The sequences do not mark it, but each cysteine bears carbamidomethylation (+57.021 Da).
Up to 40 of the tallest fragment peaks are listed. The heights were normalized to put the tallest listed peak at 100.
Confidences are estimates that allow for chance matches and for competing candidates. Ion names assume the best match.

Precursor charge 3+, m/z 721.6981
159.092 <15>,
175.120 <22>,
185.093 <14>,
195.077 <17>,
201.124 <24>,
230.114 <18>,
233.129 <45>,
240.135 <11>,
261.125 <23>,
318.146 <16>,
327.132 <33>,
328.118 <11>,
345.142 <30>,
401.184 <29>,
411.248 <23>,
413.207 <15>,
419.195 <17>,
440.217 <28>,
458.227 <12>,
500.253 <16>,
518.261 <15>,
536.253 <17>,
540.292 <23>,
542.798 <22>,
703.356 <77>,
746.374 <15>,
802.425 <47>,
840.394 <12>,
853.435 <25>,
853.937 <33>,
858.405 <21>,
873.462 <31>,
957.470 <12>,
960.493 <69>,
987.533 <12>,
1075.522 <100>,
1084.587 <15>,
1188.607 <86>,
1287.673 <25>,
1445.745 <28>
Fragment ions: 175.12: y1+ +R | 411.25: y3+ +HV | 540.29: y4+ +E | 703.36: y5+ +Y | 802.43: y6+ +V | 873.46: y7+ +A | 960.49: y8+ +S | 1075.52: y9+ +D | 1188.61: y10+ +L | 1287.67: y11+ +V | 1445.75: y13+ +GT | 853.44: y15++ +PY | 230.11: b2+ +QT | 345.14: b3+ +D | 458.23: b4+ +I | 327.13: b3-H2O+ | 328.12: b3-NH3+ | 440.22: b4-H2O+ | 858.41: b8-H2O+ | 957.47: b9-H2O+ | 201.12: internal-TV | 233.13: internal-PY-CO | 261.13: internal-PY | 318.15: internal-PYG | 419.20: internal-PYGT | 518.26: internal-PYGTV | 853.94: y15++ M+1
Candidate: QTDIPYGTVLDSAVYEHVR - near certain, 99%
PTMs: none | Chemical formula: C96H147N25O32 | Calculated mass: 2162.0644 Da | Explained intensity: 81% | Bond coverage: 14 of 18 | Stretches of unproven order: Q1-T2, P5-Y6, G7-T8, H17-V18

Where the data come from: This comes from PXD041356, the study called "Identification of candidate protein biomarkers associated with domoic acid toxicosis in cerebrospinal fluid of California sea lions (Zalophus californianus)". The biological source of the sample is Zalophus californianus. Sample details: material: cerebrospinal fluid; setting: stranded animals in rehabilitation, collected post-mortem. The peptides come from proteins digested with trypsin. Acquisition was done on Orbitrap Fusion Lumos.